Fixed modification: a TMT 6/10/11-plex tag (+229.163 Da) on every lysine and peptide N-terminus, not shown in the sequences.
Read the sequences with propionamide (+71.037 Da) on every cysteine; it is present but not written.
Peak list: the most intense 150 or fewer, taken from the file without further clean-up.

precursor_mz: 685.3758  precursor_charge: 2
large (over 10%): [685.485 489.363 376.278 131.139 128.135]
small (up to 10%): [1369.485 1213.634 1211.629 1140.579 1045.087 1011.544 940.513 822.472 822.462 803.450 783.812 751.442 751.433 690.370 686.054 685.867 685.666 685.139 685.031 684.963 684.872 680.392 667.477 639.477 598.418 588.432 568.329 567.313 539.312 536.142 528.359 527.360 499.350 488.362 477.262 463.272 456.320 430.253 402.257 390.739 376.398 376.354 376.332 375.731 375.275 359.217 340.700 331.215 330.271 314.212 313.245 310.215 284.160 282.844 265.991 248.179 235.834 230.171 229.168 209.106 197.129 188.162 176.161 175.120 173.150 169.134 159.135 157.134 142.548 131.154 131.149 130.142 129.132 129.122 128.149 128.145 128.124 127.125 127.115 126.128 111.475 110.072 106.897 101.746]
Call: EAHLAAMLER (90%)
Molecular formula: C56[13C]4H101N16[15N]O17S; Error: -1.2 ppm; Intensity explained: 32%; Bond coverage: 8 of 9; Neutral mass: 1368.737 Da; Order not fixed by the main ion series: L8-E9
Ions assigned: y1 +R at 175.120, y6 at 690.370, y7 +L at 803.450, y8 +H at 940.513, y9 +A at 1011.544, b1 +E at 359.217, b2 +A at 430.253, b3 +H at 567.313, b4 +L at 680.392, b5 +A at 751.433, b6 +A at 822.472, b7²⁺ +M at 477.262, a1 at 331.215, a2 at 402.257, a3 at 539.312, imm. H at 110.072, whole tag at 230.171, tag reporter at 126.128, tag reporter at 127.125, tag reporter at 128.124, tag reporter at 128.135, tag reporter at 129.132, tag reporter at 130.142, tag reporter at 131.139, tag reporter at 131.149

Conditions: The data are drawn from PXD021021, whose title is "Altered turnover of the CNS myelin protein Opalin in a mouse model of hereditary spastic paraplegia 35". The sample material stems from Mus musculus. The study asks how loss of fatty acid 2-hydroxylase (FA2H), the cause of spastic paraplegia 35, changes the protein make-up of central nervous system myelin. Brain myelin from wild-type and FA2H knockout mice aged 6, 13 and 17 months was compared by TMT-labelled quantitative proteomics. Sample details: material: brain myelin; mixed conditions: wild type and FA2H knockout at 6, 13 and 17 months. Proteolytic enzyme: trypsin. The peptides were measured on LTQ Orbitrap Velos. The peak lists were processed by MaxQuant, which moves fragments of known charge to their 1+ m/z.